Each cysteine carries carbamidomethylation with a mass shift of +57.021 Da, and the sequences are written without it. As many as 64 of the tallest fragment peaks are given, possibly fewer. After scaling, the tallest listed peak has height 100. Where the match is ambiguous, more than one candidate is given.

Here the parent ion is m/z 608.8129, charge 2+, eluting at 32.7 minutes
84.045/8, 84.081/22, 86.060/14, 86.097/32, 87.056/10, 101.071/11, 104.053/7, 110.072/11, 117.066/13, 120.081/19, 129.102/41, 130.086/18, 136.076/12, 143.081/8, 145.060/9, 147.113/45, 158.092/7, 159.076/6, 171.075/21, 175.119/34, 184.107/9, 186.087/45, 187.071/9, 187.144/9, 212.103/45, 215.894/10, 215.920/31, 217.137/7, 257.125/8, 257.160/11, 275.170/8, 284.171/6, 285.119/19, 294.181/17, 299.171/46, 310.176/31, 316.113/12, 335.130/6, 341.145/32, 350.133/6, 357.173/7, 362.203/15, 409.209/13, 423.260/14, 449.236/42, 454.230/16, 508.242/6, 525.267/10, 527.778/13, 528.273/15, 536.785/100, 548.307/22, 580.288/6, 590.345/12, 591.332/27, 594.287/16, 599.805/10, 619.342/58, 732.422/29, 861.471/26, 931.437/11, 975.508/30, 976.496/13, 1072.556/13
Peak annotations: 84.045 is E-H2O immonium, 84.081 is K-NH3 immonium, 86.097 is L/I immonium, 87.056 is N immonium, 101.071 is Q immonium, 117.066 is a(2), 129.102 is y(1)-H2O, 130.086 is y(1)-NH3, 145.060 is b(2), 147.113 is y(1), 184.107 is int PN-CO, 212.103 is int PN, 257.160 is y(2)-H2O, 275.170 is y(2), 310.176 is y(6)++, 341.145 is int PNE, 362.203 is y(3), 449.236 is y(4), 454.230 is int PNEL, 525.267 is int PNELA, 527.778 is y(10)-H2O++, 528.273 is y(10)-NH3++, 536.785 is y(10)++, 548.307 is y(5), 599.805 is p-H2O++, 619.342 is y(6), 732.422 is y(7), 861.471 is y(8), 975.508 is y(9), 1072.556 is y(10)
Peptide: GSPNELAVSSQK, 99%
PTMs: none
Theoretical neutral mass: 1215.6095 Da
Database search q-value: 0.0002
Residues whose order the peaks leave open: G1-S2

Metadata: Protease: trypsin. The instrument in this experiment was Q Exactive HF-X; ions were fragmented by HCD.